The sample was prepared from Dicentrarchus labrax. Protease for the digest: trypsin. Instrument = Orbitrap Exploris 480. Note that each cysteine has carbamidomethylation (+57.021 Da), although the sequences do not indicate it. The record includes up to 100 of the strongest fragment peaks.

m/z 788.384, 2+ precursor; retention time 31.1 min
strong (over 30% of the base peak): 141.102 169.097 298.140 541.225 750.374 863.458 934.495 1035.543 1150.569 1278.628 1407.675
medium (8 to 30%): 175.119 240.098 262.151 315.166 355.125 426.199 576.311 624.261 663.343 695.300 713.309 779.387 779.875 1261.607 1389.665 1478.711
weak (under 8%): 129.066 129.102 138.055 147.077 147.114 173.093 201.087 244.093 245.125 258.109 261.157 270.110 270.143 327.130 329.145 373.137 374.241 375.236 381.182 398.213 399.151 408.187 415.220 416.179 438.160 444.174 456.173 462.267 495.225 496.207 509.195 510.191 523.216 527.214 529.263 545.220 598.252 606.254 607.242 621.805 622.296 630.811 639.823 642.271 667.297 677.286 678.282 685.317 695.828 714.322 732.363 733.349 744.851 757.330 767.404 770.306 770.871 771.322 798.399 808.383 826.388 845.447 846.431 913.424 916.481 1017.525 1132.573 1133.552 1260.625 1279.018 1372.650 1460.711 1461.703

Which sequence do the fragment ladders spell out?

The neutral mass is 1574.753 Da for the 2+ precursor at m/z 788.384.

The y-ion series, read from the C-terminus, with a start of 19.018 (water plus a proton):
y1 175.119: +156.101 = R
y2 262.151: +87.032 = S
y3 375.236: +113.085 = L/I
y4 462.267: +87.031 = S
y5 576.311: +114.044 = N
y6 663.343: +87.032 = S
y7 750.374: +87.031 = S
y8 863.458: +113.084 = L/I
y9 934.495: +71.037 = A
y10 1035.543: +101.048 = T
y11 1150.569: +115.026 = D
y12 1278.628: +128.059 = Q
y13 1407.675: +129.047 = E
y14 1478.711: +71.036 = A
Remaining mass between the last y ion and MH+: 97.05 = P

b series | from N-terminus | start H+ (1.007):
b2 169.097: +168.090 = a gap that fits A + P (order open)
b3 298.140: +129.043 = E
b4 426.199: +128.059 = Q
b5 541.225: +115.026 = D
b6 642.271: +101.046 = T
b7 713.309: +71.038 = A
b8 826.388: +113.079 = L/I
b9 913.424: +87.036 = S

The peptide that matches is PAEQDTALSSNSISR, with a calculated mass of 1574.754 Da. The ladders do not distinguish L from I.

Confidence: very strong, 99%
Identified fragments:
175.119 → y1
262.151 → y2
375.236 → y3
462.267 → y4
576.311 → y5
663.343 → y6
750.374 → y7
863.458 → y8
934.495 → y9
1035.543 → y10
1150.569 → y11
1278.628 → y12
639.823 → y12^2
1407.675 → y13
1478.711 → y14
169.097 → b2
298.140 → b3
426.199 → b4
541.225 → b5
642.271 → b6
713.309 → b7
826.388 → b8
913.424 → b9
245.125 → y2-17
732.363 → y7-18
733.349 → y7-17
845.447 → y8-18
846.431 → y8-17
916.481 → y9-18
1017.525 → y10-18
1133.552 → y11-17
1260.625 → y12-18
1261.607 → y12-17
630.811 → y12-18^2
1389.665 → y13-18
695.828 → y13-17^2
408.187 → b4-18
523.216 → b5-18
624.261 → b6-18
695.300 → b7-18
808.383 → b8-18
141.102 → a2
270.143 → a3
685.317 → a7
798.399 → a8
779.875 → precursor-17^2
173.093 → internal TA
201.087 → internal AE
240.098 → internal EQ-18
244.093 → internal QD
258.109 → internal EQ
315.166 → internal NSI
329.145 → internal AEQ
355.125 → internal EQD-18
373.137 → internal EQD
416.179 → internal QDTA
444.174 → internal AEQD